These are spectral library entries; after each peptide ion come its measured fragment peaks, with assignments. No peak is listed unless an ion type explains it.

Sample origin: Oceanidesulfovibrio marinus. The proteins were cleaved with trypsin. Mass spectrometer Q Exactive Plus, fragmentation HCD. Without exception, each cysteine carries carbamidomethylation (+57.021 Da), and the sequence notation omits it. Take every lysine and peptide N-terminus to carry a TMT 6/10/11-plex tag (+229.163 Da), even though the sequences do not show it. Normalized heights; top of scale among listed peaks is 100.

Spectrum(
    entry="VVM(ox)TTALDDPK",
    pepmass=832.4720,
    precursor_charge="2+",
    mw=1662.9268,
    data=[(473.328, 100, "y2"), (800.472, 54, "precursor-CH4SO++"), (1127.614, 20, "b9-CH4SO"), (1191.613, 19, "b9"), (230.170, 12, "tag ion"), (329.238, 10, "b1"), (428.307, 8, "b2"), (588.355, 8, "y3"), (301.243, 6, "a1"), (400.312, 6, "a2"), (1012.589, 5, "b8-CH4SO"), (1076.588, 4, "b8"), (376.275, 4, "y1"), (511.344, 2, "b3-CH4SO"), (575.342, 2, "b3"), (823.970, 2, "precursor-H2O++ isotope"), (848.477, 2, "b6"), (784.480, 2, "b6-CH4SO"), (1172.643, 2, "y9-CH4SO"), (887.507, 2, "y6"), (703.383, 2, "y4"), (823.471, 2, "precursor-H2O++"), (777.440, 2, "b5"), (1271.707, 2, "y10-CH4SO"), (676.388, 2, "b4"), (1089.599, 2, "y8"), (961.559, 1, "b7"), (816.469, 1, "y5"), (713.437, 1, "b5-CH4SO"), (612.392, 1, "b4-CH4SO"), (897.561, 1, "b7-CH4SO"), (988.550, 1, "y7"), (1335.710, 1, "y10")]
)
Probability: 99%